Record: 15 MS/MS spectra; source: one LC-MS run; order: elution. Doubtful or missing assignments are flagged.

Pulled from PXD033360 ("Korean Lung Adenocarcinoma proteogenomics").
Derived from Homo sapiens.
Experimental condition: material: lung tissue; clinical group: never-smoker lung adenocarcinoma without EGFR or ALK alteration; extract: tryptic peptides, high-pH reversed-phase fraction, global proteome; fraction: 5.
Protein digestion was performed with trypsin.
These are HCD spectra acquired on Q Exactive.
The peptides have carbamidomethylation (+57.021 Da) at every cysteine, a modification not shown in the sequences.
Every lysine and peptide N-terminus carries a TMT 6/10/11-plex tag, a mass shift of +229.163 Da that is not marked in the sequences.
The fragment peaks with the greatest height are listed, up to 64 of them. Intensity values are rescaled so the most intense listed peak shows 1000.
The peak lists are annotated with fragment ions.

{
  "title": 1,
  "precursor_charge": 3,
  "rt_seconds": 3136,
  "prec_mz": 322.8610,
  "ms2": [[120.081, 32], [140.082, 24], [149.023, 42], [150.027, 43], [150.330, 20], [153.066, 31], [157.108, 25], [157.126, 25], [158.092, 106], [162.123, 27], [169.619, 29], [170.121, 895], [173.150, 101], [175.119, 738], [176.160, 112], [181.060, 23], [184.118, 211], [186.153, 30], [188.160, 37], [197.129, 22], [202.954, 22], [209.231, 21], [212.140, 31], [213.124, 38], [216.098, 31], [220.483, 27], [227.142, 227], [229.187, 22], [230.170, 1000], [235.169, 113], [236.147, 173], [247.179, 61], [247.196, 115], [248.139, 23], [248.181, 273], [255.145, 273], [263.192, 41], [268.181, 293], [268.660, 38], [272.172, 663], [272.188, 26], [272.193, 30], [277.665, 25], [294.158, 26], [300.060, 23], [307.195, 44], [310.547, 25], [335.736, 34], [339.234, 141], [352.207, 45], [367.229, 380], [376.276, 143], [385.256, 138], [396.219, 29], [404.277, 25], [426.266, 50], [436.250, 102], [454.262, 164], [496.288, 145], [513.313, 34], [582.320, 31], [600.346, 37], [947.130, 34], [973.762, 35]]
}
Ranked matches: no reliable match

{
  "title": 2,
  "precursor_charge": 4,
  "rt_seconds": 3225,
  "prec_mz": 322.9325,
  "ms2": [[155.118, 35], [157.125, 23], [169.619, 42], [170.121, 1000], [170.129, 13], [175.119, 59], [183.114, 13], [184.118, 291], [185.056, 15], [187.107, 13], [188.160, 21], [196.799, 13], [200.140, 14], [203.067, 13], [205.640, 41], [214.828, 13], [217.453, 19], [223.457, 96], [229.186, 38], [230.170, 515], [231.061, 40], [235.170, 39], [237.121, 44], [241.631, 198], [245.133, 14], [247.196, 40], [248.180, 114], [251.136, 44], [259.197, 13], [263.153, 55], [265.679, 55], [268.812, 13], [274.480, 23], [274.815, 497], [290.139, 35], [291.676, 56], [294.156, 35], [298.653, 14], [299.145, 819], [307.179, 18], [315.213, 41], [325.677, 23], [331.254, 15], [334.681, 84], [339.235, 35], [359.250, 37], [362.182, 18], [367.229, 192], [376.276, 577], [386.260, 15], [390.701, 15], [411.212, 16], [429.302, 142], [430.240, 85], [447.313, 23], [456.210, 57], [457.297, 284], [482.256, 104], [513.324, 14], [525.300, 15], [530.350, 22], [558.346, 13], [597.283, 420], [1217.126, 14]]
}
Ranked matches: unidentified

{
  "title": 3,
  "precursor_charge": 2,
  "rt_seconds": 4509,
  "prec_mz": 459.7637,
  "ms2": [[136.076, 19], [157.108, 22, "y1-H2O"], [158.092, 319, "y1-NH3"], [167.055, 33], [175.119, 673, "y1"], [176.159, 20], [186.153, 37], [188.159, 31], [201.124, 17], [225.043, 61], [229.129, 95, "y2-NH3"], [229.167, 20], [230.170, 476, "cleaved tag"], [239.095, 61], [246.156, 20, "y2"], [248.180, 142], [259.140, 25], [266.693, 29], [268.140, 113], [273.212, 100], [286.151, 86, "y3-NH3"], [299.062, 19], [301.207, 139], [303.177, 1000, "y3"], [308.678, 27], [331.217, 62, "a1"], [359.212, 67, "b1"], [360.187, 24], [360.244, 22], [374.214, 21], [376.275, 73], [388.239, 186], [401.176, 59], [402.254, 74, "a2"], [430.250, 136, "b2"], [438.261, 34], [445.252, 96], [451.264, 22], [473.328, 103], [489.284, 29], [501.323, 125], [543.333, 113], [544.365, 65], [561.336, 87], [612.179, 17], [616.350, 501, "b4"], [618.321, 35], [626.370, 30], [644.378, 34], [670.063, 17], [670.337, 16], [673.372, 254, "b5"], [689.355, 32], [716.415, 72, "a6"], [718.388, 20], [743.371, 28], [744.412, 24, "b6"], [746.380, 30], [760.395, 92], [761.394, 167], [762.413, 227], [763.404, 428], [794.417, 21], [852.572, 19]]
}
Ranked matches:
1. EASVGAR (outside chance, 35%)

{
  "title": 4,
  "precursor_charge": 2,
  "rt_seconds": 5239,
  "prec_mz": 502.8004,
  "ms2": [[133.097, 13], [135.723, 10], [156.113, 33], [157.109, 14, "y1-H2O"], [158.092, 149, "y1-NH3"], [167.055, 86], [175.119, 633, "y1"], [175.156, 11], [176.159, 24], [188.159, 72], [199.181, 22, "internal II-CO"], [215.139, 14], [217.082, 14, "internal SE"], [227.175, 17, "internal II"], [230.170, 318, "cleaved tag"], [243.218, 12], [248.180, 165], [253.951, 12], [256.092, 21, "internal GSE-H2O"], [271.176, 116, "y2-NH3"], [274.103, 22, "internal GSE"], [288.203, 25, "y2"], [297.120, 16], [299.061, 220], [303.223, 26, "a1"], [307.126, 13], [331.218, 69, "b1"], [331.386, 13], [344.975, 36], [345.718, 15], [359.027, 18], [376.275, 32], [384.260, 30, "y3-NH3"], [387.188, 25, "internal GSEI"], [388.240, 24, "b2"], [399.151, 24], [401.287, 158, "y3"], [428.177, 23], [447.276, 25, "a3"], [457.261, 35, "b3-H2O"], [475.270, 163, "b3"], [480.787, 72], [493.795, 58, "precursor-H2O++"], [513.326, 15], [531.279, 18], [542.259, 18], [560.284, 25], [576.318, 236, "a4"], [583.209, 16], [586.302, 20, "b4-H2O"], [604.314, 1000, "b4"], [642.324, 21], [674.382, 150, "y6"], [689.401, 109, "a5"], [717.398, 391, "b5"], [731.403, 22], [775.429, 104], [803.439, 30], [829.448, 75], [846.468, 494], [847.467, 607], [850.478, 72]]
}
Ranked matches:
1. TGSEIIR (favoured, 80%)

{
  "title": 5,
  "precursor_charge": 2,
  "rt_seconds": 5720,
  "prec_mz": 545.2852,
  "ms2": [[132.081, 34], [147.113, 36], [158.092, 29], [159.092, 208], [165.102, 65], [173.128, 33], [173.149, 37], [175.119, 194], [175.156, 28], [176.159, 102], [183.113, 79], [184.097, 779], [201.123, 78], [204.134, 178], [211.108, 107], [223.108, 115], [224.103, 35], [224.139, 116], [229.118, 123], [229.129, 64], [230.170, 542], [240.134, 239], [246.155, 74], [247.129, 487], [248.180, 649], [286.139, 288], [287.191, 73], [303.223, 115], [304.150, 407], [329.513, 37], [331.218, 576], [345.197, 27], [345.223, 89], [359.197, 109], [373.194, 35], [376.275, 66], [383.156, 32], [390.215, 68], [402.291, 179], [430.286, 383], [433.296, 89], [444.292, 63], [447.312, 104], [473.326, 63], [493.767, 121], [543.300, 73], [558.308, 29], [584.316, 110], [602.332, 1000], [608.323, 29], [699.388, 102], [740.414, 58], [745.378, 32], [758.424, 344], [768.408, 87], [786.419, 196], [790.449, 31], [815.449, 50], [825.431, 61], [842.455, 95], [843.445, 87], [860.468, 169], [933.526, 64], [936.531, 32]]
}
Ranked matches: none found

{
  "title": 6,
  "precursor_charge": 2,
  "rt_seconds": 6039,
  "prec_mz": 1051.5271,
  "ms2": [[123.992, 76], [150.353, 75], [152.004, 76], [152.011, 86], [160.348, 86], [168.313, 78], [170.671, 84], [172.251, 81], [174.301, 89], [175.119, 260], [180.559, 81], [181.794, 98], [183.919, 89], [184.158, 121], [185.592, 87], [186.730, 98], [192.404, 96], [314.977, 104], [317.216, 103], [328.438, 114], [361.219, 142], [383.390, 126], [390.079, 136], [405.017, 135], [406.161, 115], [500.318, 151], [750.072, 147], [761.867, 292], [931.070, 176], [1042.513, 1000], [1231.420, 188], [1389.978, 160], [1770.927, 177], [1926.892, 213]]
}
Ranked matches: no confident match

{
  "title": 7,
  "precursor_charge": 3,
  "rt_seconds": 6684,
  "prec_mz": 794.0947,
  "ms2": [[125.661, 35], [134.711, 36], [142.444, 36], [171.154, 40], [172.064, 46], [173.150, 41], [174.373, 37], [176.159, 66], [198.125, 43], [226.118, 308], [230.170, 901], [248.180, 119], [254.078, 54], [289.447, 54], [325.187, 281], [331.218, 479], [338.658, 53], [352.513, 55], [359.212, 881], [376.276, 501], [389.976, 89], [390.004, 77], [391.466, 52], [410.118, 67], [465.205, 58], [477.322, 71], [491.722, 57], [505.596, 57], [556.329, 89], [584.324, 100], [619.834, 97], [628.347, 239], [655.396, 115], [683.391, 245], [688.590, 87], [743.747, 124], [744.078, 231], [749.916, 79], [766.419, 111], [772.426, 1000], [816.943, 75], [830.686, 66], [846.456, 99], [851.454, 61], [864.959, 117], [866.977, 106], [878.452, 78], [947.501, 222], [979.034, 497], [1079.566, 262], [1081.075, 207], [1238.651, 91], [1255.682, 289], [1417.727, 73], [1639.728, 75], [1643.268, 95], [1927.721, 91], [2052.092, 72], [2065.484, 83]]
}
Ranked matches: unassigned

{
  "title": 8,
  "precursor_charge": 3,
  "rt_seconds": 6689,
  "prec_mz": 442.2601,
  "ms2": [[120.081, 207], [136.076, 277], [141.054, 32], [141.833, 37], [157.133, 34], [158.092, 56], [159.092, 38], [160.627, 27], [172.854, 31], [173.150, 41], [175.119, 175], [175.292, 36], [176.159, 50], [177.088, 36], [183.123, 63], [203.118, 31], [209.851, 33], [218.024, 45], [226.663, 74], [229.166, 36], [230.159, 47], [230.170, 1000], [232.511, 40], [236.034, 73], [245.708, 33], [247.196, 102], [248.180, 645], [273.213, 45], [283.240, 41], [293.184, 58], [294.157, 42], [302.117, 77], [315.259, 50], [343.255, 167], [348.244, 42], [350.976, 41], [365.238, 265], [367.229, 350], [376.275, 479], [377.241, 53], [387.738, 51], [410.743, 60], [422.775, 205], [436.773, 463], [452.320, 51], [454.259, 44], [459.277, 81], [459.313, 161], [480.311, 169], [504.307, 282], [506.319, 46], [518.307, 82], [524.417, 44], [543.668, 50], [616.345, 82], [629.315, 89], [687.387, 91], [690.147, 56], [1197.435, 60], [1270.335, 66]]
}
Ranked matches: no peptide assigned

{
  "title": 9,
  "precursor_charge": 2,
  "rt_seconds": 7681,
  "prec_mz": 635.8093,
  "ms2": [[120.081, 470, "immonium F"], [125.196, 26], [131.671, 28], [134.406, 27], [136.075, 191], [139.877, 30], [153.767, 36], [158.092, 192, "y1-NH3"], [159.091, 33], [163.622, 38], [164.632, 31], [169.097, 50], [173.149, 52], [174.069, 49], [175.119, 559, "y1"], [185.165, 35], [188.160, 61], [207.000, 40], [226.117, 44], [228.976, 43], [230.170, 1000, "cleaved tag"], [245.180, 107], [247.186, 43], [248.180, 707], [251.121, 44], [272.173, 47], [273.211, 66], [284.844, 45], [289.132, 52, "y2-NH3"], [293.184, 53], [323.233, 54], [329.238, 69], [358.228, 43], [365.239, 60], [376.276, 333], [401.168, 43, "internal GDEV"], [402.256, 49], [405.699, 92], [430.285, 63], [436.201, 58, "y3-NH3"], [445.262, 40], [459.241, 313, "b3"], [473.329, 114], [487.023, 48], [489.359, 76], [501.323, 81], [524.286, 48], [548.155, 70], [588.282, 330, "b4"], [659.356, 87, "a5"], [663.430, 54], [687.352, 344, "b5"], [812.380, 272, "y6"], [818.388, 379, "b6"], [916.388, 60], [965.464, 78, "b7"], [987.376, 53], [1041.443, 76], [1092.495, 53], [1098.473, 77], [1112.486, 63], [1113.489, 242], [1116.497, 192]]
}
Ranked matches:
1. GGDEVMFMR (favoured, 80%)

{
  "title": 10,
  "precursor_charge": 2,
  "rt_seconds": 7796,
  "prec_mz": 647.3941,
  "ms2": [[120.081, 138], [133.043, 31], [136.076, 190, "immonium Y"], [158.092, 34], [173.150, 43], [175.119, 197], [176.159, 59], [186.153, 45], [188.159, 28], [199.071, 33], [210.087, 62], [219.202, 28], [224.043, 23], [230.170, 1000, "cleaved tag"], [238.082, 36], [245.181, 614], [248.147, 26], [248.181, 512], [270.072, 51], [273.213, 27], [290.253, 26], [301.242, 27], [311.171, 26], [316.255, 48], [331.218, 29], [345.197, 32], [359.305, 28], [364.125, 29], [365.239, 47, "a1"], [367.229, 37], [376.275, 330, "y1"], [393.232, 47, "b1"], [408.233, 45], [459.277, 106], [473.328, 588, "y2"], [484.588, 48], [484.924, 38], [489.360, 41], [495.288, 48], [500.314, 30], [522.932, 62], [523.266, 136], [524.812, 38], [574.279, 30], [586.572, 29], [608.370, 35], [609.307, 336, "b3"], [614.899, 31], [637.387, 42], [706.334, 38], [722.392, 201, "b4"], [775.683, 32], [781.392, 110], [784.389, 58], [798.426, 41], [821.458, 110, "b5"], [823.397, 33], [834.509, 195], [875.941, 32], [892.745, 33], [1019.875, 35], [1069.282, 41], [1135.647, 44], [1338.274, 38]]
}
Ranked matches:
1. YTDLVPK (uncertain, 50%)

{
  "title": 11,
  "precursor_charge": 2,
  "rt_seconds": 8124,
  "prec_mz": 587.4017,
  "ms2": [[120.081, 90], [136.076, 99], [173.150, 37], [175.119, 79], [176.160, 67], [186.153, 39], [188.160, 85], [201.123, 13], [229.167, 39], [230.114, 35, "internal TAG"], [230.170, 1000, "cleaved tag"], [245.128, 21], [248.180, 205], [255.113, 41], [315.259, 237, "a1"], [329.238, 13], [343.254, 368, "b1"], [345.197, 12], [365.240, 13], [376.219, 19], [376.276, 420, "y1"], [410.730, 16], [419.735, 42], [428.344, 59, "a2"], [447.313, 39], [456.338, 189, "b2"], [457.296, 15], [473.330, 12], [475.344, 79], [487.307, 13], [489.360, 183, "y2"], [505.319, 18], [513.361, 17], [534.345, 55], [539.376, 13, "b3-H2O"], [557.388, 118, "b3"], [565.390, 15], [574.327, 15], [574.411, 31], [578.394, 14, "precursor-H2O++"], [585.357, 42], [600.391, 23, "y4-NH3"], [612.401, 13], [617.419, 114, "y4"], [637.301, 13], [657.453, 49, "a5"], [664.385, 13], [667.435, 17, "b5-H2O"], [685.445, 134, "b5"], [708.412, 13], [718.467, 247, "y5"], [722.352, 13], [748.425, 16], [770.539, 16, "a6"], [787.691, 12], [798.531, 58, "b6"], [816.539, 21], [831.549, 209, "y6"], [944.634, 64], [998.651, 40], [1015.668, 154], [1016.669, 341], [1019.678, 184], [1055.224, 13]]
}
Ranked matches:
1. LITAGIK (uncertain, 60%)

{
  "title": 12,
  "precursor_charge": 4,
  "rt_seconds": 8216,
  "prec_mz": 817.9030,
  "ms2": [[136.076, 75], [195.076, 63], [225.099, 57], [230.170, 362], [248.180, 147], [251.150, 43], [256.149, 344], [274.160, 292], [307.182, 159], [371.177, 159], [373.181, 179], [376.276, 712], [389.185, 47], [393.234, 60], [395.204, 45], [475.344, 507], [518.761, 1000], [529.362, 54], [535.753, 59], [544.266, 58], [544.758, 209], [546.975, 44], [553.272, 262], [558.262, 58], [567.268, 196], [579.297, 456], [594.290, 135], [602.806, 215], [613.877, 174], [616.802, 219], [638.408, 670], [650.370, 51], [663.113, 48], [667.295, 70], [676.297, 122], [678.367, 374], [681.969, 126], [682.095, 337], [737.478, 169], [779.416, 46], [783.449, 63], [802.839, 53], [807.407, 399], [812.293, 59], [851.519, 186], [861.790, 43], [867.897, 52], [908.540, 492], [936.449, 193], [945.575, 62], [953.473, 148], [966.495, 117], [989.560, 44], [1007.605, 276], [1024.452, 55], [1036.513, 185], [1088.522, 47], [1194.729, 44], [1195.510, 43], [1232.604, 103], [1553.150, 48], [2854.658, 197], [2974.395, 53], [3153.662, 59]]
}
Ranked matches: not identified

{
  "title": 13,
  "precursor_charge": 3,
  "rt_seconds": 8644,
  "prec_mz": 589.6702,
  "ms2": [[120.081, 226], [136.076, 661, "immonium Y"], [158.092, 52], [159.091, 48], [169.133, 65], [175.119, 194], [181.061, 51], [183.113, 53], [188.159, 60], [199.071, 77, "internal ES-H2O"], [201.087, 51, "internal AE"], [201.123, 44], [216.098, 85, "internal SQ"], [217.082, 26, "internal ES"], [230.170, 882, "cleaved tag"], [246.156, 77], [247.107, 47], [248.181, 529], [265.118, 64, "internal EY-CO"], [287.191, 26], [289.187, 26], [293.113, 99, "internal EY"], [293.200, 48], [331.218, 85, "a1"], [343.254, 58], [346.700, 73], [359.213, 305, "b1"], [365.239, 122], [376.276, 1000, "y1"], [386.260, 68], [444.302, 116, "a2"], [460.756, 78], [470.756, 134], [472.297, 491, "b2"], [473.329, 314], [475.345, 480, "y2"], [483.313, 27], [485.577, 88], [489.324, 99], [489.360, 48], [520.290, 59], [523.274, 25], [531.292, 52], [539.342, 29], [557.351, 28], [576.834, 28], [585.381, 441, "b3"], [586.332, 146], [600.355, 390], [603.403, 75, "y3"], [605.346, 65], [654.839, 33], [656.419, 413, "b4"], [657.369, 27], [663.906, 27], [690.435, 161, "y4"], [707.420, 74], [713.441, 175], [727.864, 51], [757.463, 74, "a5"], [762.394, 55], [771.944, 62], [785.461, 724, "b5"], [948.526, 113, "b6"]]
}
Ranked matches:
1. EIIAEYESQVK (probable, 85%)
2. EIIAEYDTQVK (outside chance, 15%)
More than one peptide fits the precursor and some of the fragments.
Chemical formula: C74[13C]8H133N15[15N]2O25 | Theoretical neutral mass: 1765.9868 Da | Backbone bonds with an ion: 10 of 10 | Protein's organism: Homo sapiens | Order not shown by the fragments: none

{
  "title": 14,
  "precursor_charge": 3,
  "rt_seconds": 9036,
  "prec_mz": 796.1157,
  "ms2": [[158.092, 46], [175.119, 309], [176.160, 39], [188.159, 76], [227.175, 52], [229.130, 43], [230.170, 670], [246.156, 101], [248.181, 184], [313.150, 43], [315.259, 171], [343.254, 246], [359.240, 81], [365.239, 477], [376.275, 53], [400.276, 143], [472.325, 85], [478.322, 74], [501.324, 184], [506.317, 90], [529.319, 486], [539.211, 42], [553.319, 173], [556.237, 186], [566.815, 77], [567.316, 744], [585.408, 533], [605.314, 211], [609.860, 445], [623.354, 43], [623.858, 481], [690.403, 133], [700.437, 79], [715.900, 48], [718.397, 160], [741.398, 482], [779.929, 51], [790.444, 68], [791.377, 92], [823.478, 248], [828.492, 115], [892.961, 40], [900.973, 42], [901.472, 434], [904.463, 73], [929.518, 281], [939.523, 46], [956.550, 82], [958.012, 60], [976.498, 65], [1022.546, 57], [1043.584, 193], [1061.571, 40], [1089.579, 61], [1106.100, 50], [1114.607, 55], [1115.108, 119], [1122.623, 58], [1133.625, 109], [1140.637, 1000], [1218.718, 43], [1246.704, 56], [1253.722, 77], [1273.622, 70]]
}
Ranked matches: none found

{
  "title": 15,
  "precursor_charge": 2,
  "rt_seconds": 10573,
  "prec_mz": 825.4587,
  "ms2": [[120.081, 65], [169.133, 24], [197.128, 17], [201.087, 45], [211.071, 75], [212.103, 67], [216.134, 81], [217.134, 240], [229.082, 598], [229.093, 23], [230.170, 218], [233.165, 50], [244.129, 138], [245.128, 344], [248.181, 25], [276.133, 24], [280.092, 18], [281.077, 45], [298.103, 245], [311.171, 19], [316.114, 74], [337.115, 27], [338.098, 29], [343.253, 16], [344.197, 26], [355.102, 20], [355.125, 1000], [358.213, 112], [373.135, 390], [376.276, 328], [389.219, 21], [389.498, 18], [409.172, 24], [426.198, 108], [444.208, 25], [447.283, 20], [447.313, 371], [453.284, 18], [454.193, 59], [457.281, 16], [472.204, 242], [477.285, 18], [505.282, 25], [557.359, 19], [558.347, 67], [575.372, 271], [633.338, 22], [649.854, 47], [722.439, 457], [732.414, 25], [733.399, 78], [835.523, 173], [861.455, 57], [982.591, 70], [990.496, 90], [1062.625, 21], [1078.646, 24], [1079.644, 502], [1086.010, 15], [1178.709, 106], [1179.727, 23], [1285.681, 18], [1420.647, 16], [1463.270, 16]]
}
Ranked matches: unassigned